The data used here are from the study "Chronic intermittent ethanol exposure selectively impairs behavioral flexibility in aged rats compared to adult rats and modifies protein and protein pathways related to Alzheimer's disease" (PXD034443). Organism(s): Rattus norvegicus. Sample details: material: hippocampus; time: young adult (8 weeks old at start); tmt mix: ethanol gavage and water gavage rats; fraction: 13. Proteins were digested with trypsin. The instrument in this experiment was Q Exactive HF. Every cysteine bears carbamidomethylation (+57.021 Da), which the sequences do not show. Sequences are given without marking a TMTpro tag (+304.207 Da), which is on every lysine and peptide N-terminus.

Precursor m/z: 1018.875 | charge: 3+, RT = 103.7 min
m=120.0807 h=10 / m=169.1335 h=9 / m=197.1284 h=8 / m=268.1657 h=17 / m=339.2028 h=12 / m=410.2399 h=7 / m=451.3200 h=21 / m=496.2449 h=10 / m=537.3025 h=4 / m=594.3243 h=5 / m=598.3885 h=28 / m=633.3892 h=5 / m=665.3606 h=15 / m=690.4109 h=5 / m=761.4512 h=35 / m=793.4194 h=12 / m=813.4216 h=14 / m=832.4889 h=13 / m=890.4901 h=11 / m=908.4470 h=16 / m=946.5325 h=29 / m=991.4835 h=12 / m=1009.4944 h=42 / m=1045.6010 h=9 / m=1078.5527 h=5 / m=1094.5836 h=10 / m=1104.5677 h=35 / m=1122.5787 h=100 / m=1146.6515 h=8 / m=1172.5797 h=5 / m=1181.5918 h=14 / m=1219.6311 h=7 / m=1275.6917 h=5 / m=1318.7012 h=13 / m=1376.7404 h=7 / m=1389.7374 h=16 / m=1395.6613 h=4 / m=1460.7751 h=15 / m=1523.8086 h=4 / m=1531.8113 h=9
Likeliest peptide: TMGAQDTLPVAAAFTETVNAYFK, 0.99
Cleavages seen: 21 of 22
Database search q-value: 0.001
Measured neutral mass: 3053.603 Da
Order not fixed by the main ion series: T1-M2
What each peak is:
| m/z | ion |
|---|---|
| 120.0807 | immonium F |
| 169.1335 | int PV-CO |
| 197.1284 | int PV |
| 268.1657 | int PVA |
| 339.2028 | int PVAA |
| 410.2399 | int PVAAA |
| 451.3200 | y1 |
| 537.3025 | b2 |
| 594.3243 | b3 |
| 598.3885 | y2 |
| 665.3606 | b4 |
| 761.4512 | y3 |
| 793.4194 | b5 |
| 832.4889 | y4 |
| 908.4470 | b6 |
| 946.5325 | y5 |
| 991.4835 | b7-H2O |
| 1009.4944 | b7 |
| 1045.6010 | y6 |
| 1094.5836 | a8 |
| 1104.5677 | b8-H2O |
| 1122.5787 | b8 |
| 1146.6515 | y7 |
| 1219.6311 | b9 |
| 1275.6917 | y8 |
| 1318.7012 | b10 |
| 1376.7404 | y9 |
| 1389.7374 | b11 |
| 1460.7751 | b12 |
| 1523.8086 | y10 |
| 1531.8113 | b13 |